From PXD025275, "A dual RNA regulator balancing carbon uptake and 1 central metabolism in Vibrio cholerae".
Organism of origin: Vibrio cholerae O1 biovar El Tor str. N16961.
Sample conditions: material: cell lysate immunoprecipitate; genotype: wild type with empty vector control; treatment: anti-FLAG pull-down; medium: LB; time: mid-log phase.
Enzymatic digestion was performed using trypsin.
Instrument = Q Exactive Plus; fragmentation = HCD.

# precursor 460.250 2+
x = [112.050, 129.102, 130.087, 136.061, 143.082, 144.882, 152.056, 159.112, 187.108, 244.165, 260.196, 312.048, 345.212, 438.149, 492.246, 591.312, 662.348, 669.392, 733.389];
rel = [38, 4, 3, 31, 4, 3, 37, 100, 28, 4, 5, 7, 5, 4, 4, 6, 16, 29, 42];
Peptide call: SVAAVM(+15.99)TPK (confidence 99%)
Modifications: oxidation on M6 | Formula: C39H70N10O13S | Calculated mass: 918.4845 Da | Cleavages seen: 6 of 8 | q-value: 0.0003 | Protein match: Inosine-5'-monophosphate dehydrogenase (guaB, Q9KTW3) | Location: 150-158 | Taxon: Vibrio cholerae | Measured neutral mass: 918.485 Da | Order not shown by the fragments: S1-V2, P8-K9
Annotated peaks: 159.112 (a2), 733.389 (y7), 669.392 (y7-CH4SO), 187.108 (b2), 662.348 (y6), 591.312 (y5), 345.212 (y3), 244.165 (y2), 492.246 (y4), 143.082 (internal AA), 129.102 (y1-H2O), 130.087 (y1-NH3)